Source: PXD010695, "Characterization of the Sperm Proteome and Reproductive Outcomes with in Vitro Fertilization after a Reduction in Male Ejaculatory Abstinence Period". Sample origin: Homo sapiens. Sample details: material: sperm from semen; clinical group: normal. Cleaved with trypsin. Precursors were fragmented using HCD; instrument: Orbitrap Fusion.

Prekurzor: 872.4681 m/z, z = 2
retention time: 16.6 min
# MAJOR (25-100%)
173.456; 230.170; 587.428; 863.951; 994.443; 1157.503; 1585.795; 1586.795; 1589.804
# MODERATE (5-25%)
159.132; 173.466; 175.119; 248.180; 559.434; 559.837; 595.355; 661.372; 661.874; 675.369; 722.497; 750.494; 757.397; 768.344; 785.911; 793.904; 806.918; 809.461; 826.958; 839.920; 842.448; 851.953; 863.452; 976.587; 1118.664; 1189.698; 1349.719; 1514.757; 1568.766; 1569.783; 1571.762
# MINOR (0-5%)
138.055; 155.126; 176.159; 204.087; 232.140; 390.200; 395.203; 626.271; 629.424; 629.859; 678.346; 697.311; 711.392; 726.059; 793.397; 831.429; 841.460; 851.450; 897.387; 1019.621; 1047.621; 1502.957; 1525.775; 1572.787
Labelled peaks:
ion	m/z
y1 +R	175.12
y2 +G	232.14
y3 +Y	395.20
y5 +AC[Carbamidomethyl]	626.27
y6 +A	697.31
y7 +A	768.34
y8 +E	897.39
y9 +P	994.44
y10 +Y	1157.50
b1 +[TMT6plex]-K[TMT6plex]	587.43
b2 +Y	750.49
b4 +PE	976.59
b5 +A	1047.62
b6 +A	1118.66
b6++	559.84
b7 +A	1189.70
b7++	595.36
b8 +C[Carbamidomethyl]	1349.72
b8++	675.37
a1	559.43
a2	722.50
precursor-H2O++	863.45
precursor-NH3++	863.95
tag ion	230.17
Proposed peptide: [TMT6plex]-K[TMT6plex]YPEAAAC[Carbamidomethyl]YGR
Probability: 0.99
Modifications: a TMT 6/10/11-plex tag on the N-terminus, a TMT 6/10/11-plex tag on K1 and carbamidomethylation on C8
Theoretical neutral mass: 1742.9180 Da
Intensity explained: 42%
Backbone bonds with an ion: 10 of 10
Source protein: E3 ubiquitin-protein ligase CHIP (STUB1, Q9UNE7)
Order taken from the database: none